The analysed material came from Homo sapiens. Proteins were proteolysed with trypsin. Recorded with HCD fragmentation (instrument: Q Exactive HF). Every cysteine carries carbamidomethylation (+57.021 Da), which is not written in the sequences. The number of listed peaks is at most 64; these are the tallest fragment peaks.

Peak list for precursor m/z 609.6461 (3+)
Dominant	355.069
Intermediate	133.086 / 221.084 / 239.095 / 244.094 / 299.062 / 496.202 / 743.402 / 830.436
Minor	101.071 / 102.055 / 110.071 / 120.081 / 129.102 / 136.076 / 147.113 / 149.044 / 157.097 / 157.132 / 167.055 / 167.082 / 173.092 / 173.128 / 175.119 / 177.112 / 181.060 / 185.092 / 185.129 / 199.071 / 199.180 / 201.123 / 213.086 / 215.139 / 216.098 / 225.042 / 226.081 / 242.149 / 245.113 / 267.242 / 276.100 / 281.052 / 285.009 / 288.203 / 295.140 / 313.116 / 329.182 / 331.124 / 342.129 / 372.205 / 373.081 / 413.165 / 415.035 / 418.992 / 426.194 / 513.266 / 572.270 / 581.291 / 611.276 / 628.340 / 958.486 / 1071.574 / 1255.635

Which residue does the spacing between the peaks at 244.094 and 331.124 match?
The peaks are 87.030 apart, matching serine (S) with residue mass 87.032.

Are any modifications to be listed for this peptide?
Negative.

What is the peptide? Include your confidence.
NESLQPSLQSPQTELR
Confidence in the match: near certain

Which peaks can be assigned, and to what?
immonium Q 101.071
immonium E 102.055
y1 175.119
a2 216.098
b2-H2O 226.081
b2 244.094
y2 288.203
b3-H2O 313.116
SLQ internal 329.182
b3 331.124
y6²⁺ 372.205
b4-H2O 426.194
PSLQS internal 513.266
b5 572.270
y11²⁺ 628.340
y6 743.402
y7 830.436
y8 958.486
y9 1071.574

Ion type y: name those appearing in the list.
y1, y2, y6, y7, y8, y9 and y11.

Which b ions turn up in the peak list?
b2, b3 and b5.

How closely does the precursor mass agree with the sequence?
That is an error of -0.3 ppm, since the calculated m/z is 609.6463.